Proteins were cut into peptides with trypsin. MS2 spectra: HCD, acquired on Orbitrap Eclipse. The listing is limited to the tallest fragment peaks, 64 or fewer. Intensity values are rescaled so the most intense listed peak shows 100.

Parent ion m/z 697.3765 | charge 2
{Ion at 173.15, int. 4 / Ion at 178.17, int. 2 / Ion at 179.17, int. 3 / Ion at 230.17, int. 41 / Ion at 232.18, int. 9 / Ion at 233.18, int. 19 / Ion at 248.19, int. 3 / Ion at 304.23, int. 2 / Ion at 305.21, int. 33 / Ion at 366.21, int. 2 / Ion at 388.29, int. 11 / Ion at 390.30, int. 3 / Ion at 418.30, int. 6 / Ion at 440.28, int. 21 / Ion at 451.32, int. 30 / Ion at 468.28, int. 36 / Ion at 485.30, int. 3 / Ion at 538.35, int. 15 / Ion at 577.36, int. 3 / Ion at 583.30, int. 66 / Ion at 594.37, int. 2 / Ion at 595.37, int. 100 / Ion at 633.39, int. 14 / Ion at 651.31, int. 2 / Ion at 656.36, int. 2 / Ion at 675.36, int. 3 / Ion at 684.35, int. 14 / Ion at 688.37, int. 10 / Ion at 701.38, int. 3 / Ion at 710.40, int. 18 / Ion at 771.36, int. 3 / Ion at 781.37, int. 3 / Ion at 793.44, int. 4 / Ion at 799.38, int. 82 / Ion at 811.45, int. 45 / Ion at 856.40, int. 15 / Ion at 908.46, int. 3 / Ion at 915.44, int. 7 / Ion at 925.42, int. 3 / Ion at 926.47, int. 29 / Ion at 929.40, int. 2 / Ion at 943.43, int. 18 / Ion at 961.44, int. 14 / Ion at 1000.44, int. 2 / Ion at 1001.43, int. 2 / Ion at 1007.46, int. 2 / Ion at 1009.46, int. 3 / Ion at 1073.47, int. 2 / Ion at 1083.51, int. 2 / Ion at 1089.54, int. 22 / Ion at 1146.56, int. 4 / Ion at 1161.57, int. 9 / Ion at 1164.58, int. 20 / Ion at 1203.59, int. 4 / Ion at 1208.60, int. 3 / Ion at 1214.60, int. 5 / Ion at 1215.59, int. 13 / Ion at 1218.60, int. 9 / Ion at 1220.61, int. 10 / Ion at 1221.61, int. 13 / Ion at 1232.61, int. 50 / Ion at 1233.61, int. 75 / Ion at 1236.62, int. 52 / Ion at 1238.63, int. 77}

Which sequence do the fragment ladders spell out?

Precursor record: m/z 697.3765 | charge 2+ | neutral mass 1392.738 Da.

y series | from C-terminus | start H2O + H+ (19.018):
y1 451.32: +432.30 = K(+304.21)
y2 538.35: +87.03 = S
y3 595.37: +57.02 = G
y4 710.40: +115.03 = D
y5 811.45: +101.05 = T
y6 926.47: +115.02 = D
Going from the last y ion to the whole peptide (MH+): 467.28 = Y with the terminal +304.21

Reading the b ions from the N-terminus, with a proton (1.007) as the start:
b1 468.28: +467.27 = Y with the terminal +304.21
b2 583.30: +115.02 = D
b3 684.35: +101.05 = T
b4 799.38: +115.03 = D
b5 856.40: +57.02 = G
b6 943.43: +87.03 = S
Step from the final b ion to the whole peptide (MH+ - H2O): 432.31 = K(+304.21)

Peptide matched to the spectrum: (+304.21)-YDTDGSK(+304.21), computed mass 1392.738 Da.

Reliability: confident
Peaks accounted for: 595.37 [y3+] | 799.38 [b4+] | 583.30 [b2+] | 811.45 [y5+] | 468.28 [b1+] | 305.21 [intact tag] | 451.32 [y1+] | 926.47 [y6+] | 440.28 [a1+] | 943.43 [b6+] | 710.40 [y4+] | 538.35 [y2+] | 856.40 [b5+] | 684.35 [b3+] | 688.37 [precursor-H2O++] | 915.44 [a6+] | 793.44 [y5-H2O+] | 925.42 [b6-H2O+] | 908.46 [y6-H2O+] | 781.37 [b4-H2O+] | 577.36 [y3-H2O+] | 656.36 [a3+]